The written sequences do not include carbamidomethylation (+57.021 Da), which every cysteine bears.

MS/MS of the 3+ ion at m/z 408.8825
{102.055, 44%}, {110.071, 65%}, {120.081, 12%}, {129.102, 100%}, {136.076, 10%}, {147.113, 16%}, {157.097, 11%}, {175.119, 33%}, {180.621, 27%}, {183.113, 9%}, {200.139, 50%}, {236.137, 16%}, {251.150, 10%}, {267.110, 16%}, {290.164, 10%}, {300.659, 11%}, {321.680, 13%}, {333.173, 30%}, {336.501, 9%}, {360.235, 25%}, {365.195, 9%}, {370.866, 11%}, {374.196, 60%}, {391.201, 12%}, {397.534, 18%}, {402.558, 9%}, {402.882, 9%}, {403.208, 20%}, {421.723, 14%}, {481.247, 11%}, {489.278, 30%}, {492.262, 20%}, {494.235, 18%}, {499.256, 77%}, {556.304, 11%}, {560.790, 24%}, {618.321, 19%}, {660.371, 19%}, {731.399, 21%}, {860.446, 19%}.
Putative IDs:
#1 NLHEIEEGKR, probability 0.99
Elemental formula: C51H85N17O18
Matched intensity: 61%
Residues whose order the peaks leave open: G8-K9
Explained peaks: 175.119 y1+; 360.235 y3+; 180.621 y3++; 489.278 y4+; 618.321 y5+; 731.399 y6+; 860.446 y7+; 499.256 y8++; 333.173 y8+++; 370.866 y9+++; 365.195 b3+; 494.235 b4+; 236.137 y4-H2O++; 300.659 y5-H2O++; 421.723 y7-H2O++; 200.139 a2+; 402.882 precursor-H2O+++; 403.208 precursor-NH3+++; 251.150 internal-LH; 267.110 internal-HE; 102.055 imm(E); 110.071 imm(H)

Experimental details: Peptides were produced with trypsin as the protease. Instrument = Orbitrap Exploris 480; fragmentation = HCD.